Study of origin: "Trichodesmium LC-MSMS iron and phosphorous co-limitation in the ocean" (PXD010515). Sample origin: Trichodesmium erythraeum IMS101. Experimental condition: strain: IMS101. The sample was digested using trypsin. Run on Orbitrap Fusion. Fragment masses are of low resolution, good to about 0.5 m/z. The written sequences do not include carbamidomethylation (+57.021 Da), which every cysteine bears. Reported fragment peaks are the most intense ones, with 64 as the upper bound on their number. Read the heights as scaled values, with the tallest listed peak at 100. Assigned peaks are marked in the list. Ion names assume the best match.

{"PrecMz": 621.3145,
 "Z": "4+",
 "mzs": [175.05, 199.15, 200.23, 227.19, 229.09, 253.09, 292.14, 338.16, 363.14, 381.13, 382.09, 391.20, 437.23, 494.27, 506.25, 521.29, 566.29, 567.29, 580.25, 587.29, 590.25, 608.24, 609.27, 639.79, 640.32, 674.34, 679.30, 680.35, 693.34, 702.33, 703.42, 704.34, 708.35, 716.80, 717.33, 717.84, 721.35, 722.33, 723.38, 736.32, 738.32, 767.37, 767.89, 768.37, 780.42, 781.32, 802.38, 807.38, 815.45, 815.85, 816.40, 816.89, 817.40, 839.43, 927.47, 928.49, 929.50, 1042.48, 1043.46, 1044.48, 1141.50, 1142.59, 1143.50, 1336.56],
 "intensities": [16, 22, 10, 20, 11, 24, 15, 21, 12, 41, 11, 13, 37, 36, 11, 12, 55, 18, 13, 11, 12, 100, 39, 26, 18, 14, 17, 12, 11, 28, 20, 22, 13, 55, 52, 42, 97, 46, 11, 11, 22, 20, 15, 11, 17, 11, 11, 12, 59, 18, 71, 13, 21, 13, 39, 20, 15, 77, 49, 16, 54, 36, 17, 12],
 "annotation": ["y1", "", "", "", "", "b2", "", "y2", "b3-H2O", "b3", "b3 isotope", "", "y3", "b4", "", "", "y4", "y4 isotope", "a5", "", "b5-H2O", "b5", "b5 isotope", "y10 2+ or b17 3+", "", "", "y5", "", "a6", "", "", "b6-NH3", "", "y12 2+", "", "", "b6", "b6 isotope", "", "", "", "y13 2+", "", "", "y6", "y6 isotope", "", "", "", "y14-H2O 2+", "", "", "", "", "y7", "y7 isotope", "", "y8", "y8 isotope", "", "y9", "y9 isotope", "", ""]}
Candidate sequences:
1) DHQLNIIDTPGHVDFTIEVYR - confident
Precursor error: +0.0 ppm
Cleavages seen: 16 of 20